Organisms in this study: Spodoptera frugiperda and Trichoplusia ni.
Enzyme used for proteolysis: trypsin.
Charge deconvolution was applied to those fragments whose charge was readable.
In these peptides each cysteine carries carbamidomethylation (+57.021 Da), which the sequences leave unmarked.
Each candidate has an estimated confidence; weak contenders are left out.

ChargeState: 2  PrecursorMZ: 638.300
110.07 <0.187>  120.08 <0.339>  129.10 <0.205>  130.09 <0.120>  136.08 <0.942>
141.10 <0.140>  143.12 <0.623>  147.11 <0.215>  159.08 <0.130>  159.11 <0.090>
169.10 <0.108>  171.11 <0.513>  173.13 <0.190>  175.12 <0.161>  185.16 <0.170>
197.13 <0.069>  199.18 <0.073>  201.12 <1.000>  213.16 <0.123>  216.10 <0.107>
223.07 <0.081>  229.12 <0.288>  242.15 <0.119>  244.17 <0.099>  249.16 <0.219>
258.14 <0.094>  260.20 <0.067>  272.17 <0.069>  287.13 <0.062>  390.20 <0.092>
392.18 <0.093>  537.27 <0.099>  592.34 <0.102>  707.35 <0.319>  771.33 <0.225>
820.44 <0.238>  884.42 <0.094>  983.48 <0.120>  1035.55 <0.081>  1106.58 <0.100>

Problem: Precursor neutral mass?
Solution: Subtract 1.00728 from the m/z and multiply the result by 2: 1274.585 Da.

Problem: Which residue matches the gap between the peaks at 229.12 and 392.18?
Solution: The gap comes to 163.06. The residue that fits is tyrosine (Y), residue mass 163.06.

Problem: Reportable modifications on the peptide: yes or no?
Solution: Yes, oxidation on M6.

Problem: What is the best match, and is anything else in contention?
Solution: {"DIYLSM(ox)FNEK": 0.99}

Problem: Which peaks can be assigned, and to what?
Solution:
147.11  y1
390.20  y3
537.27  y4
771.33  y6
884.42  y7
229.12  b2
392.18  b3
129.10  y1-H2O
130.09  y1-NH3
258.14  y2-H2O
983.48  y8-CH4SO
201.12  a2
120.08  Imm-F
136.08  Imm-Y

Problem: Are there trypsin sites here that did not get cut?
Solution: It has none.